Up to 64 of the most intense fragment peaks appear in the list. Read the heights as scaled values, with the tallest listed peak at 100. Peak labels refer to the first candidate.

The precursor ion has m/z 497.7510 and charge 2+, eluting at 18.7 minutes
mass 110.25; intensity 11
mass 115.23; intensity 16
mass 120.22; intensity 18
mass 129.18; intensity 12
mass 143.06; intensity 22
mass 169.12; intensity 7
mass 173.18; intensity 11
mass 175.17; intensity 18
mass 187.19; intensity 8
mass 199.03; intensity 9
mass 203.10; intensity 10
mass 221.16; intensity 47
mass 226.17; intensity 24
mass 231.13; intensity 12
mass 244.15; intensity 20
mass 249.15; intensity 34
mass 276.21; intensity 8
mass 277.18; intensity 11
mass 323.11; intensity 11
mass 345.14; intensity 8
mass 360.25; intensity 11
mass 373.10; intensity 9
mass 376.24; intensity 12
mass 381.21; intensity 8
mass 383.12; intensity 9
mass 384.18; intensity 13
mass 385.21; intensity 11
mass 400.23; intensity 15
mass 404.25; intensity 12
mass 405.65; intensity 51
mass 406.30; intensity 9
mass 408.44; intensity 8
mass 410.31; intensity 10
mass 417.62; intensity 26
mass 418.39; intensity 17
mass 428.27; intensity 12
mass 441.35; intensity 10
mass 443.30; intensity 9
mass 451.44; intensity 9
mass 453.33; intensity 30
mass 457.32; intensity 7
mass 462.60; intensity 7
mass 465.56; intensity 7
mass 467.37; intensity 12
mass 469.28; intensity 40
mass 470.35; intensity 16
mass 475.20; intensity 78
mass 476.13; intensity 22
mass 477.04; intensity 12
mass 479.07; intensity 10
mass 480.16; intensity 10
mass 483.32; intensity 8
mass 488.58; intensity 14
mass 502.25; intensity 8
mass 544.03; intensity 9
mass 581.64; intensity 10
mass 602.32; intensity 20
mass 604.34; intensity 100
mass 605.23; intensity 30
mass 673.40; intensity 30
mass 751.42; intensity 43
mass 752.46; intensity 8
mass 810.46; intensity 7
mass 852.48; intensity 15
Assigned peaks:
ion	m/z
y1 +R	175.17
y2 +T	276.21
y3 +Q	404.25
y4 +A	475.20
y5 +E	604.34
y6 +F	751.42
y6^2	376.24
y7 +T	852.48
y8^2 +A	462.60
b2 +AA	143.06
b3 +T	244.15
y4-18	457.32
b3-18	226.17
b5-18	502.25
imm F	120.22
y4 M+1	476.13
y5 M+1	605.23
y6 M+1	752.46
Candidate: AATFEAQTR [0.99]
Chemical formula: C42H67N13O15
Matched intensity: 40%
Cleavages seen: 8 of 8
Measured neutral mass: 993.487 Da
Stretches of unproven order: none

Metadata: This one is from Methylorubrum extorquens PA1. Sample details: strain: PA1; material: bacterial cells. Peptides were generated by digestion with trypsin. Mass spectrometer Orbitrap Fusion, fragmentation HCD. The fragment scans are low resolution (about ±0.5 m/z).